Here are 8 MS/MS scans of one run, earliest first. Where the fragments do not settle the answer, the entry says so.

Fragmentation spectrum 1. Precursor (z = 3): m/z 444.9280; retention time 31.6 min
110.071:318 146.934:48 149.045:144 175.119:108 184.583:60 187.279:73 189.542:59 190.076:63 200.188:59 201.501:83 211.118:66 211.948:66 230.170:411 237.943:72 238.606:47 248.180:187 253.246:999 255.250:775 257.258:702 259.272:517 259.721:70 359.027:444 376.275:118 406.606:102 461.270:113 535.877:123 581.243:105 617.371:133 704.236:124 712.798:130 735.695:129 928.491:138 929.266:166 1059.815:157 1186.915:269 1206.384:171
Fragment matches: no ion series assigned
Suggested sequence: no confident match
Precursor neutral mass: 1331.762 Da

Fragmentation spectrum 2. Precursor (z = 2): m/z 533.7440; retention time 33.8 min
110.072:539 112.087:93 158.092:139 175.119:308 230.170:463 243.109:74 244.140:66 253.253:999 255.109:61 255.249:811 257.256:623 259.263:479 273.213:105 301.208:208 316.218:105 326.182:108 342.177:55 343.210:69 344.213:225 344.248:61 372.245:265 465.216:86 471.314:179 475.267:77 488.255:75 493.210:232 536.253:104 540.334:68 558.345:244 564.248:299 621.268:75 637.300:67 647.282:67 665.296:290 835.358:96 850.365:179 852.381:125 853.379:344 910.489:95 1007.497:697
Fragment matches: no ion series assigned
Suggested sequence: not identified
Precursor neutral mass: 1065.473 Da

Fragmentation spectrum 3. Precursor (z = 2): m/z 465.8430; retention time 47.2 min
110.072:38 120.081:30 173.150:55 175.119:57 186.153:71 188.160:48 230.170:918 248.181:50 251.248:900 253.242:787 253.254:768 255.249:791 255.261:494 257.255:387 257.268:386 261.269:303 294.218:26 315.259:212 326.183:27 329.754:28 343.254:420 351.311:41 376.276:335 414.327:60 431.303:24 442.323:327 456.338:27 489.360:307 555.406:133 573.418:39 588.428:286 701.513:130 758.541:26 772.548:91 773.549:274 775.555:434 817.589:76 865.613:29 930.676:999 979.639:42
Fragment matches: no ion series assigned
Suggested sequence: unidentified
Precursor neutral mass: 929.671 Da

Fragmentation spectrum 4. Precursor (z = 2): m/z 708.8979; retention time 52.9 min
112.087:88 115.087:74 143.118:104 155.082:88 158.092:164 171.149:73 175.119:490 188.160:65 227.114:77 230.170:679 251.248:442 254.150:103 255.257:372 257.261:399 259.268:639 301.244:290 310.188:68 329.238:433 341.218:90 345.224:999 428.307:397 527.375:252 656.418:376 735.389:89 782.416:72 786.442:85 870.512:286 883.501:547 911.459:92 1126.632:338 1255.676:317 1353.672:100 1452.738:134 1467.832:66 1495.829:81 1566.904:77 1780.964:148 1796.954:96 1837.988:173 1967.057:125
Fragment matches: no ion series assigned
Suggested sequence: not identified
Precursor neutral mass: 1415.781 Da
Part of the spectrum fits: [TMT6plex]-VVVEVDESRPGVVADGLR, charge 3, m/z 709.07; its peaks: y1 175.119, y3 345.224, b2 428.307, b3 527.375, b4 656.418, y8 786.442, b6 870.512, y9 883.501, y11 1126.632, y12 1255.676, b12 1495.829, b15 1780.964, y17 1796.954, b16 1837.988

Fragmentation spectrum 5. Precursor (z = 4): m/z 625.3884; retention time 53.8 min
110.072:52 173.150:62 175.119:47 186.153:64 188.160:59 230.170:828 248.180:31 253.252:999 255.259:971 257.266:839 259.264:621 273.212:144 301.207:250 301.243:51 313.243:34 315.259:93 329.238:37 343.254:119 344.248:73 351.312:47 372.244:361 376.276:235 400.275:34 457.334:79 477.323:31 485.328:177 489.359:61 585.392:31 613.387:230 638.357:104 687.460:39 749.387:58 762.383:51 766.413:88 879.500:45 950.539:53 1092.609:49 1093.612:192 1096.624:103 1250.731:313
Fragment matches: no ion series assigned
Suggested sequence: unidentified
Precursor neutral mass: 2497.524 Da

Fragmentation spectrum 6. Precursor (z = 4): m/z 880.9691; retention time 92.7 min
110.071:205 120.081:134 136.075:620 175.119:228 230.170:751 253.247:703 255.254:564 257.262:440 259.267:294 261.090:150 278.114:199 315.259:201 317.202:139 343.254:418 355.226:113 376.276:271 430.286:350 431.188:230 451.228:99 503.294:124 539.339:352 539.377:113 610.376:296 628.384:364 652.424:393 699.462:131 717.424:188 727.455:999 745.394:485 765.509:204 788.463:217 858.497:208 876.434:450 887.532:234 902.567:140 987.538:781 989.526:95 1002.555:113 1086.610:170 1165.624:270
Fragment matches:
376.276 → y1 +K[+229.1629]
539.339 → y2 +Y
652.424 → y3 +I
765.509 → y4 +I
902.567 → y5 +H
343.254 → b1 +[+229.1629]-I
539.377 → b3 +PV
745.394 → b5 +C[+45.9877]G
876.434 → b6 +M
989.526 → b7 +I
315.259 → a1
110.071 → Imm-H
136.075 → Imm-Y
230.170 → whole tag
Suggested sequence: [+229.1629]-IPVC[+45.9877]GMISQYNLDQPEGVTNLAHIIYK[+229.1629]
Conf.: fairly confident
Protein: Enoyl reductase (ER) domain-containing protein (KIW84_046223, A0A9D4XLD4); Precursor neutral mass: 3519.847 Da
Looks chimeric with: [TMT6plex]-SLPTVMEVYNLYDVATISQLR, charge 3, m/z 881.15; its peaks: y1 175.119, b2 430.286, y4 503.294, b4 628.384, y6 717.424, b5 727.455, y7 788.463, b6 858.497, y8 887.532, b7 987.538, y9 1002.555, b8 1086.610, y10 1165.624

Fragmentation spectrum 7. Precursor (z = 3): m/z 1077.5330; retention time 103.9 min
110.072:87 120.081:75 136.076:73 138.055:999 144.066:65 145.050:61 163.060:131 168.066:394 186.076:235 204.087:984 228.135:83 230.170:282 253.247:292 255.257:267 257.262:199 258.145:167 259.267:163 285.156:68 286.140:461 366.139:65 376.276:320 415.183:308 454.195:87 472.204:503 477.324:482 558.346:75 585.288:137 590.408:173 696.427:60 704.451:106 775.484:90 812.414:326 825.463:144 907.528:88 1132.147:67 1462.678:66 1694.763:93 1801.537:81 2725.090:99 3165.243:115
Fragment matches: no ion series assigned
Suggested sequence: not identified
Precursor neutral mass: 3229.577 Da

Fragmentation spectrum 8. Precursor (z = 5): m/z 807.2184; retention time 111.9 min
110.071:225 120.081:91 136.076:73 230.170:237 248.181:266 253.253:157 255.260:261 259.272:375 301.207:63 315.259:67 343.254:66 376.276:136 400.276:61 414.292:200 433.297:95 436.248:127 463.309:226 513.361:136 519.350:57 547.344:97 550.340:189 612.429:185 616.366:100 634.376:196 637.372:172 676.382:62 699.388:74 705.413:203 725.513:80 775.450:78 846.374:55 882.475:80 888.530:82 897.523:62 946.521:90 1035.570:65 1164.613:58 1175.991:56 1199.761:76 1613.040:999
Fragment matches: no ion series assigned
Suggested sequence: none found
Precursor neutral mass: 4031.056 Da

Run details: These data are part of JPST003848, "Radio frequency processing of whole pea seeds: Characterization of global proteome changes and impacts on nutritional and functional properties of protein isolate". Taxon: Lathyrus oleraceus subsp. oleraceus. Sample conditions: material: seed protein isolate. Cleavage enzyme: trypsin. The data come from Q Exactive.